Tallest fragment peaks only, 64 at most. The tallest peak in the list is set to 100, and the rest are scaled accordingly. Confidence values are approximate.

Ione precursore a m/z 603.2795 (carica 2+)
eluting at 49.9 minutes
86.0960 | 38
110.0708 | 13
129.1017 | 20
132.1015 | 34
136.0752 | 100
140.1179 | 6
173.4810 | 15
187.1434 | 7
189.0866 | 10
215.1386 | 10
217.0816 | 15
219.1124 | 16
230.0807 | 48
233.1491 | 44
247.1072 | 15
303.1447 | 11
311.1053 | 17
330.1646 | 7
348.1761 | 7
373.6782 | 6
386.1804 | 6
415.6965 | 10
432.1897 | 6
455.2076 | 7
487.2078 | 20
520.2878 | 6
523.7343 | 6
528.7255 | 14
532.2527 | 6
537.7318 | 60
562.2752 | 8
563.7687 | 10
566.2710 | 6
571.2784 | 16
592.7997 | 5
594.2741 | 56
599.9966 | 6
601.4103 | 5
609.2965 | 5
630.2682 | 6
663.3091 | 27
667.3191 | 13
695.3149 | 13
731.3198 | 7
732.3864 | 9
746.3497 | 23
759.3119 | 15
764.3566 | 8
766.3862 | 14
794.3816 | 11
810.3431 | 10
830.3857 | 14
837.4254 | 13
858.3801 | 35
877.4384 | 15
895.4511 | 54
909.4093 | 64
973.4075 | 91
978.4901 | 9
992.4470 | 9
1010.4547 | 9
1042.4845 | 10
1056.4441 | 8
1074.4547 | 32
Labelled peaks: y1 132.1015, y2 233.1491, y3 348.1761, y6 732.3864, y7 895.4511, y8 1042.4845, b2 311.1053, b4 630.2682, b5 759.3119, b6 858.3801, b7 973.4075, b7^2+ 487.2078, b8 1074.4547, b8^2+ 537.7318, y2-18 215.1386, y3-18 330.1646, y7-18 877.4384, y8-64 978.4901, b2-64 247.1072, b4-64 566.2710, b5-64 695.3149, b6-64 794.3816, b7-64 909.4093, b8-64 1010.4547, b8-18 1056.4441, b8-18^2+ 528.7255, a5 731.3198, a6 830.3857, p-64^2+ 571.2784, p-18^2+ 594.2741, internal DT-28 189.0866, internal DT 217.0816, imm L/I 86.0960, imm Y 136.0752
Peptide: YM[Oxidation]YREVDTL (prob. 99%)
Modified residues: oxidation on M2; Elemental formula: C53H80N12O18S; Calculated mass: 1204.5434 Da; Share of listed intensity explained: 72%; Protein: Homeobox protein cut-like 2 (CUX2, O14529); Protein positions: 891-899

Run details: Source species: Homo sapiens. Sample details: run type: fraction series; strain: SK-N-MC expressing HLA-A*02:01; material: cells; health: Ewing sarcoma; treatment: interferon gamma; dose: 100 IU/mL; time: 24 h; extract: HLA class I peptides (bb7.2 immunoprecipitation); fraction: 9. Sample preparation did not include digestion with a protease. Spectra were acquired by HCD fragmentation; the instrument was Orbitrap Fusion.